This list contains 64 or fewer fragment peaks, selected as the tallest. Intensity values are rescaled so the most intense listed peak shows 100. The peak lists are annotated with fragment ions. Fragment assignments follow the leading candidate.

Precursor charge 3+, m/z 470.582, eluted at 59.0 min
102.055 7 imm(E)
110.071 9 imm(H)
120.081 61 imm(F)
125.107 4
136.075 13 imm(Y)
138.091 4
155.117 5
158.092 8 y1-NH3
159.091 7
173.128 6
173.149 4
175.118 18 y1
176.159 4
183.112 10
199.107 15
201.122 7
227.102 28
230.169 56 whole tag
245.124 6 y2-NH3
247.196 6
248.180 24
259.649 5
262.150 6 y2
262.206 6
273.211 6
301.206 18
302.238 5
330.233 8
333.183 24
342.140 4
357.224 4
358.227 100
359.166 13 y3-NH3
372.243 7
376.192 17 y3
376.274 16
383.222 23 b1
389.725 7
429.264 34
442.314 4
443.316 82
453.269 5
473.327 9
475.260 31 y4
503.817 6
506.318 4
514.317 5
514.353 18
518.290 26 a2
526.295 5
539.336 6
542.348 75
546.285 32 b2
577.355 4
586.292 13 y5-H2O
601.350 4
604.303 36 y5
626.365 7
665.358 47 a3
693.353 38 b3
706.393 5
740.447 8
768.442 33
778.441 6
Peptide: [+229.1629]-H[+15.9949]YFIEVNSR
Chance of being right: 0.90
Formula: C61[13C]4H97N16[15N]O18
Calculated mass: 1408.7302 Da
Bonds covered: 8 of 8
Measured neutral mass: 1408.724 Da
Order not shown by the fragments: none

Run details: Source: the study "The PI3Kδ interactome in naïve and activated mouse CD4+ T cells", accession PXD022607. The sample originates from Mus musculus. The sample: material: CD4+ T cell blasts; extract: streptavidin affinity purification; mixed: p110δ-AviTag vs control pull-down, unstimulated vs TCR-stimulated. The protease used was trypsin. Tandem mass spectra were obtained on Q Exactive Plus by means of HCD fragmentation.